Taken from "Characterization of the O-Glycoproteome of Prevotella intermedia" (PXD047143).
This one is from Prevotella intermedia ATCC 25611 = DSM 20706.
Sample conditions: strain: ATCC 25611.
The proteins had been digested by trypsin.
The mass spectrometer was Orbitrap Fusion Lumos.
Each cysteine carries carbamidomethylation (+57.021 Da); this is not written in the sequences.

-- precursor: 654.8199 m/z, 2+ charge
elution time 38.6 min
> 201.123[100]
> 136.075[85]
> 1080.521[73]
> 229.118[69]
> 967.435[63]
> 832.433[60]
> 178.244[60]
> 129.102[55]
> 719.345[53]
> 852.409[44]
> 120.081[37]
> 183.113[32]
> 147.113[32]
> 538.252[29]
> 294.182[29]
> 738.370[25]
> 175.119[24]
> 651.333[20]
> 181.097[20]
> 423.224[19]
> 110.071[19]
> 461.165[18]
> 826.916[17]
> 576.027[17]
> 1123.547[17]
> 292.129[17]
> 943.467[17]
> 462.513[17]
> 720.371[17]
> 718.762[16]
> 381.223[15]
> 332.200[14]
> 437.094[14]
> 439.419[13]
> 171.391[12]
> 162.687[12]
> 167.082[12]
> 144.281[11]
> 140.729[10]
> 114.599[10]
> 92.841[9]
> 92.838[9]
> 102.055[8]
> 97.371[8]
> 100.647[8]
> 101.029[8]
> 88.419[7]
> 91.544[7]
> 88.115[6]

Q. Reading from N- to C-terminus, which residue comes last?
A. It is lysine (K).

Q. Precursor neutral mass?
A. 1307.625 Da, which is the difference m/z − 1.00728 multiplied by 2.

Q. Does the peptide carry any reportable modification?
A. No, nothing to report.

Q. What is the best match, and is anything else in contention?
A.
1. EVIDNSIDEFK: secure, 99%

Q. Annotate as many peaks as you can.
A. 102.055 [a1], 120.081 [immonium F], 129.102 [y1-H2O], 147.113 [y1], 201.123 [a2], 229.118 [b2], 294.182 [y2], 423.224 [y3], 538.252 [y4], 651.333 [y5], 738.370 [y6], 852.409 [y7], 967.435 [y8], 1080.521 [y9]

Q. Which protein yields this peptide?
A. DNA topoisomerase (ATP-hydrolyzing) (CTI16_00075, A0AAJ3RI08), residues 52 to 62; it is shared, with other genes numbering 7.

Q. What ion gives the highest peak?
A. m/z 201.123 corresponds to a2, i.e. the first 2 residues (EV), charge 1+, minus CO.

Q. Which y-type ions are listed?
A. y1, y2, y3, y4, y5, y6, y7, y8 and y9.

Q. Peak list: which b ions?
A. b2.